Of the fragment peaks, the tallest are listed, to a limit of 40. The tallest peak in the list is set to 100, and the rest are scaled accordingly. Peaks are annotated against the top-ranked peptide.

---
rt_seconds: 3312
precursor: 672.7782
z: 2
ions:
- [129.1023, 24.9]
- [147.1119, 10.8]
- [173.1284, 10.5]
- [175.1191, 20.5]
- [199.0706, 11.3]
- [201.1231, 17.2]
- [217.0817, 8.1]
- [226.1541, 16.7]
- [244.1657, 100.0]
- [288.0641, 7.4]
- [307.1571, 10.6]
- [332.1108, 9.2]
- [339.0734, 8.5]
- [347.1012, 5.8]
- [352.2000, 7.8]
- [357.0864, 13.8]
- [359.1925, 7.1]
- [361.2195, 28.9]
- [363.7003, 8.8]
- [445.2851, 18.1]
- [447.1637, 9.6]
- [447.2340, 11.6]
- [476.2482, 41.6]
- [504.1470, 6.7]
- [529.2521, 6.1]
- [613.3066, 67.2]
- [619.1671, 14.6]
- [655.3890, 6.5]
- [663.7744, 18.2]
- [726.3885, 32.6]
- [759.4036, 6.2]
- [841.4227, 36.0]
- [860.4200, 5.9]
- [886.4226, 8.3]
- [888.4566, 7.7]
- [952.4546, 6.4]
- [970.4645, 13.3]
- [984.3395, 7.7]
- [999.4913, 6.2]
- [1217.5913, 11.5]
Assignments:
- 175.1191: y1
- 199.0706: internal-SE-H2O
- 217.0817: internal-SE
- 288.0641: b3
- 332.1108: internal-SED
- 357.0864: b4-H2O
- 361.2195: y3
- 363.7003: y6^2
- 476.2482: y4
- 504.1470: b5
- 529.2521: y9^2
- 613.3066: y5
- 619.1671: b6
- 663.7744: prec-H2O^2
- 726.3885: y6
- 841.4227: y7
- 952.4546: y8-H2O
- 970.4645: y8
- 984.3395: b9
Interpretation: C[+39.9949]GSSEDLHDSVR - 70%
Observed mass: 1343.542 Da

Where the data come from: Sampled organism(s): Homo sapiens. Recorded for this sample: strain: HEK293T; material: cells; genotype: 3x-FLAG-viperin overexpression; treatment: anti-FLAG pull-down; extract: anti-FLAG immunoprecipitation. Digestion protease: trypsin. The peptide ions were fragmented by HCD; the mass spectrometer was Orbitrap Fusion.